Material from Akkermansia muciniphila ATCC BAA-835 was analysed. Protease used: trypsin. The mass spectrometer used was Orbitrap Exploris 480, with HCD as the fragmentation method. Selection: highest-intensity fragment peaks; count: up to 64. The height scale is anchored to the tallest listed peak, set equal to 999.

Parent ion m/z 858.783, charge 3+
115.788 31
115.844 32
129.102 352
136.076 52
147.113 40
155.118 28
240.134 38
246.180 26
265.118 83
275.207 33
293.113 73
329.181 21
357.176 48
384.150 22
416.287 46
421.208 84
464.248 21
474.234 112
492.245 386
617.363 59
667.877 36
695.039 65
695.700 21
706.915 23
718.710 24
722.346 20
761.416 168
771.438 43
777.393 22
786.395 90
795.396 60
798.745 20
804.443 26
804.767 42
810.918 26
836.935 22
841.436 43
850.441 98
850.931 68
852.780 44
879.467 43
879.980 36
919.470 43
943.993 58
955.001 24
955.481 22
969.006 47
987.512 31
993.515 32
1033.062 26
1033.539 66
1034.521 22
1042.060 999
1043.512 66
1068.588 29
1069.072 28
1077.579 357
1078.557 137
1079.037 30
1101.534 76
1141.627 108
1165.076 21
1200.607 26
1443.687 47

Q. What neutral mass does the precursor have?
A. The neutral mass is 2573.327 Da, from (m/z − 1.00728) × 3.

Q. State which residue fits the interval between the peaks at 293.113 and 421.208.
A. The spacing comes out at 128.095. That corresponds to lysine (K), residue mass 128.095.

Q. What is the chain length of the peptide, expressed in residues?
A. Peptide length = 23 residues.

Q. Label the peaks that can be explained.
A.
y_19^2+	1042.06
b_4	492.25
y_20^2+	1077.58
y_1-H2O	129.10
y_21^3+	761.42
b_4-H2O	474.23
y_21^2+	1141.63
b_3	421.21
a_2	265.12
b_2	293.11
y_19-NH3^2+	1033.54
y_17^2+	943.99
Imm-Y	136.08
y_4	416.29
precursor-H2O^3+	852.78
y_14^2+	771.44
y_16^2+	879.47
y_1	147.11
y_18^2+	993.52
y_20-NH3^2+	1069.07
y_19-H2O^2+	1033.06
y_2	246.18
y_13^2+	706.92
internal EKA	329.18
b_21^2+	1165.08
a_4	464.25

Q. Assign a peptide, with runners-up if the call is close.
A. YEKAPVETDEQRAEKAALEGLVK (99%)